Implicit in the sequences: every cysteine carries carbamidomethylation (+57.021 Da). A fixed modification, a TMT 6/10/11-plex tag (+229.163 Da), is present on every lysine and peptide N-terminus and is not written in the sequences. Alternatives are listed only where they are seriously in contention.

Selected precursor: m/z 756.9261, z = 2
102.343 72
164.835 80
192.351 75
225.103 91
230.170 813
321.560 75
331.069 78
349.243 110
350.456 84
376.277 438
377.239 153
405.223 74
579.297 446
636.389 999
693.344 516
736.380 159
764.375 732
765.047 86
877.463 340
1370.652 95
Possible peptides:
1) FSDNALPYK | 0.99
Chemical formula: C65[13C]8H111N13[15N]2O19
Calculated monoisotopic mass: 1511.8390 Da
Precursor error: -0.9 ppm
Matched intensity: 85%
Bond coverage: 6 of 8
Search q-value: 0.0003
Source protein: eIF-2-alpha kinase GCN2 (EIF2AK4, Q9P2K8)
Residues the ladder does not order: S2-D3, P7-Y8
Fragment ions: y1 at 376.277; y3 at 636.389; b1 at 377.239; b3 at 579.297; b4 at 693.344; b5 at 764.375; b6 at 877.463; a1 at 349.243; a5 at 736.380; whole tag at 230.170

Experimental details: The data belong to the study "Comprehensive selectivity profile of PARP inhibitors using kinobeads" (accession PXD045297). This one is from Homo sapiens. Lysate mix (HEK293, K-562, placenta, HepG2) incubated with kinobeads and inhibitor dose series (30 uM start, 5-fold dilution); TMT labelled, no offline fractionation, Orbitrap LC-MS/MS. Protease for the digest: trypsin.